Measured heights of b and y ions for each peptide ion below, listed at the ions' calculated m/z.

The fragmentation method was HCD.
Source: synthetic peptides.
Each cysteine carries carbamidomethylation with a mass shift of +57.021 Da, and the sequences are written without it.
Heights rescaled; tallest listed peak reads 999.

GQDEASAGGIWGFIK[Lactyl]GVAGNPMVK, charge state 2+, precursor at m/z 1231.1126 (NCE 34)
147.113 <352>(y1) 186.087 <357>(b2) 474.274 <999>(y4) 645.339 <692>(y6) 716.376 <786>(y7)
815.444 <263>(y8) 872.466 <579>(y9) 1072.582 <525>(y10) 1185.666 <323>(y11) 1389.756 <518>(y13)
1575.835 <391>(y14)

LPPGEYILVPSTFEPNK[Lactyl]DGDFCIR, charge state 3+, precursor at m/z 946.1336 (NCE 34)
175.119 <999>(y1) 211.144 <253>(b2) 288.203 <143>(y2) 365.218 <103>(b4) 657.324 <252>(b6)
770.408 <372>(b7) 982.561 <349>(b9)

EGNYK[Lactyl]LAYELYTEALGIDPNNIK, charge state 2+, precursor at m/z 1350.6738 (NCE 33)
147.113 <34>(y1) 260.197 <27>(y2) 301.114 <101>(b3) 374.240 <49>(y3) 464.178 <59>(b4)
585.336 <999>(y5) 664.294 <62>(b5) 700.362 <216>(y6) 759.362 <54>(b12(2+)) 777.378 <57>(b6)
848.415 <86>(b7) 870.468 <202>(y8) 983.552 <100>(y9) 1054.589 <89>(y10) 1284.679 <61>(y12)
1447.743 <78>(y13) 1560.827 <57>(y14)

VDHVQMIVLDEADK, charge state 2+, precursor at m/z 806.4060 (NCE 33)
147.113 <79>(y1) 262.140 <112>(y2) 333.177 <78>(y3) 352.162 <499>(b3) 412.210 <5>(b7(2+))
451.230 <133>(b4) 462.219 <105>(y4) 518.286 <5>(b9(2+)) 577.246 <95>(y5) 579.289 <97>(b5)
690.330 <130>(y6) 699.358 <91>(y12(2+)) 710.329 <105>(b6) 756.872 <26>(y13(2+)) 789.399 <999>(y7)
823.413 <103>(b7) 902.483 <86>(y8) 922.482 <66>(b8) 1033.523 <113>(y9) 1150.593 <21>(b10)
1161.582 <187>(y10) 1260.650 <108>(y11) 1279.635 <17>(b11) 1397.709 <9>(y12) 1465.699 <7>(b13)